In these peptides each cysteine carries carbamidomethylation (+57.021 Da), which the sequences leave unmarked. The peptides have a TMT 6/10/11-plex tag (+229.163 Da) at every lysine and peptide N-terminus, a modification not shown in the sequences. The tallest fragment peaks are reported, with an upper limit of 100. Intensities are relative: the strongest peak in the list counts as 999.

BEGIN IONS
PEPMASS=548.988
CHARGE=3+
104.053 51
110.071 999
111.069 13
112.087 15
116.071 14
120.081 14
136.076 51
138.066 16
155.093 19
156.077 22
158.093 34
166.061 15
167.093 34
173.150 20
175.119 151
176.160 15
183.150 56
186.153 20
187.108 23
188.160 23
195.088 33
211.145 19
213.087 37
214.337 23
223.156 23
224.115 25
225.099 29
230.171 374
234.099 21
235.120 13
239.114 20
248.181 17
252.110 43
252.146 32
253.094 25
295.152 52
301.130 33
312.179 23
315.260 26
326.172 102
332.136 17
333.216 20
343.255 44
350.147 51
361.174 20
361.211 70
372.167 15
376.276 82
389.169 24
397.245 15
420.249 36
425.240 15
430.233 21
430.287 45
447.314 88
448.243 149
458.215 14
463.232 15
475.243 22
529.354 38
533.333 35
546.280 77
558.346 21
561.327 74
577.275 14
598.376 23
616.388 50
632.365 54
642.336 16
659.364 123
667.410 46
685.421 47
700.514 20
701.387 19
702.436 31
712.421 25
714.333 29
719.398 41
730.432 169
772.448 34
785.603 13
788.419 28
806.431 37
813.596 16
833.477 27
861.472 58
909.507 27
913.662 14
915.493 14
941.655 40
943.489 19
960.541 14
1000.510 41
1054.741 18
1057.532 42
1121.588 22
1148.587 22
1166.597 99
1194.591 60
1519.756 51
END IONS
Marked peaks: imm. M at 104.05 | imm. H at 110.07 | whole tag at 230.17 | a1+ at 315.26 | b1+ at 343.26 | y1+ at 376.28 | b2+ at 430.29 | y2+ at 447.31 | b3+ at 529.35 | b4-H2O+ at 598.38 | b4+ at 616.39 | y4-H2O+ at 667.41 | y4+ at 685.42 | a5+ at 702.44 | b5-H2O+ at 712.42 | b5+ at 730.43 | a6+ at 833.48 | b6+ at 861.47 | b7+ at 960.54
Interpretation: LSVSNMVHTAK
Assignment confidence: 99%
PTMs: only the fixed ones
Calculated monoisotopic mass: 1643.9435 Da
Precursor neutral mass: 1643.942 Da
Stretches of unproven order: H8-T9

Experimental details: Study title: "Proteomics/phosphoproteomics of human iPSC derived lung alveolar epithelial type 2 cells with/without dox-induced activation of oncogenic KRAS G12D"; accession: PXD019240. Taxon: Homo sapiens. Recorded for this sample: strain: iPSC line with NKX2-1 GFP and SFTPC tdTomato reporters; material: iPSC-derived alveolar epithelial type 2 cells; genotype: doxycycline-inducible KRAS G12D in AAVS1; extract: whole proteome; tmt mix: doxycycline vs vehicle. Digestion protease: trypsin. Source instrument: Q Exactive HF-X. Charge deconvolution was applied to those fragments whose charge was readable.